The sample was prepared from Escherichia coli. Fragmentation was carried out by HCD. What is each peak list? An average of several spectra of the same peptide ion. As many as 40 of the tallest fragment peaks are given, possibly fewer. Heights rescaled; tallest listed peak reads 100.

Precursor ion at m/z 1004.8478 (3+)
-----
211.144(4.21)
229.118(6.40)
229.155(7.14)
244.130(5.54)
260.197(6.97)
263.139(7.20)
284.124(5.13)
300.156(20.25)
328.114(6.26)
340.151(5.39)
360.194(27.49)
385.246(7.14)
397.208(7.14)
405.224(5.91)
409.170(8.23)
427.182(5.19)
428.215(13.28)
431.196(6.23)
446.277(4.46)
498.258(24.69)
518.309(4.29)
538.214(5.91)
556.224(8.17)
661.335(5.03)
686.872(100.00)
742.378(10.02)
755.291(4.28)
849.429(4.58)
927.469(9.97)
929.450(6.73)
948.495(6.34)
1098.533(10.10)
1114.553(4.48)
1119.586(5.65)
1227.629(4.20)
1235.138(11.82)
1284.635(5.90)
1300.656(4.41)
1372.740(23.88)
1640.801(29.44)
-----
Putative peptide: LDAIMPAHVIYSDVDPRPASASPYWLK
Confidence: 90%
Close rivals: -
Mods: none
Molecular formula: C139H210N34O39S
Monoisotopic mass: 3011.5215 Da
Order taken from the database: L1-D2, P6-H8, I10-D15, P16-R17, P18-Y24, L26-K27
Peak identities:
  229.118 b2
  260.197 y2
  300.156 b3
  405.224 internal-PAHV
  427.182 internal-DVDP
  431.196 internal-DAIM
  446.277 y3
  518.309 internal-PAHVI
  686.872 y12++
  849.429 b8
  948.495 b9
  1119.586 y10
  1235.138 y22++
  1300.656 y23++
  1372.740 y12
  1640.801 b15